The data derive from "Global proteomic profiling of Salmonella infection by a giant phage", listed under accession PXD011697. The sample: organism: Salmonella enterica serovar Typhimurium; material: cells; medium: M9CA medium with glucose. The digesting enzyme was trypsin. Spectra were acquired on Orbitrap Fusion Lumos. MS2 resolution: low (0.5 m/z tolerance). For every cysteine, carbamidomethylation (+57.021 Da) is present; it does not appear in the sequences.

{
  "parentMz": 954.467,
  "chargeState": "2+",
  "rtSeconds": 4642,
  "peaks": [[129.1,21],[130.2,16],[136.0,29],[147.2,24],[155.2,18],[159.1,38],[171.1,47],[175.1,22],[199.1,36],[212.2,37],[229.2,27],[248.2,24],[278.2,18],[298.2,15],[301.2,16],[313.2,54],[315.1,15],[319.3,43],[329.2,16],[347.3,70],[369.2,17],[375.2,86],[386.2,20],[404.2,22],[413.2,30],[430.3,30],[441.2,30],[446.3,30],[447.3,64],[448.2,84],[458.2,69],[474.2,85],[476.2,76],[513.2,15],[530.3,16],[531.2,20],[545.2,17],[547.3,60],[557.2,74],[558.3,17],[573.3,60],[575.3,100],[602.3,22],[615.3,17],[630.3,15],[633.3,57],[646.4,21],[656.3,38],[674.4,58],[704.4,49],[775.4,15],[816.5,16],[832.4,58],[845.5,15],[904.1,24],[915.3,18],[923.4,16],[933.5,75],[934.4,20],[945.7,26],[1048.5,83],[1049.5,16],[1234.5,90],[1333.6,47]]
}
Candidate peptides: {"TPGGYVVWDTGAAWQATK": "high"}
Theoretical neutral mass: 1906.9214 Da; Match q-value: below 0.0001; Precursor neutral mass: 1906.919 Da
Ions assigned: 129.1 [y1-H2O+], 136.0 [imm Y], 147.2 [y1+], 159.1 [imm W], 171.1 [a2+], 199.1 [b2+], 248.2 [y2+], 301.2 [y3-H2O+], 313.2 [b4+], 319.3 [y3+], 447.3 [y4+], 448.2 [a5+], 458.2 [b5-H2O+], 476.2 [b5+], 547.3 [a6+], 557.2 [b6-H2O+], 558.3 [b6-H2O+ 13C], 575.3 [b6+], 615.3 [y5-H2O+], 633.3 [y5+], 646.4 [a7+], 656.3 [b7-H2O+], 674.4 [b7+], 704.4 [y6+], 775.4 [y7+], 832.4 [y8+], 904.1 [y17++], 933.5 [y9+], 934.4 [y9+ 13C], 945.7 [p-H2O++], 1048.5 [y10+], 1049.5 [y10+ 13C], 1234.5 [y11+], 1333.6 [y12+]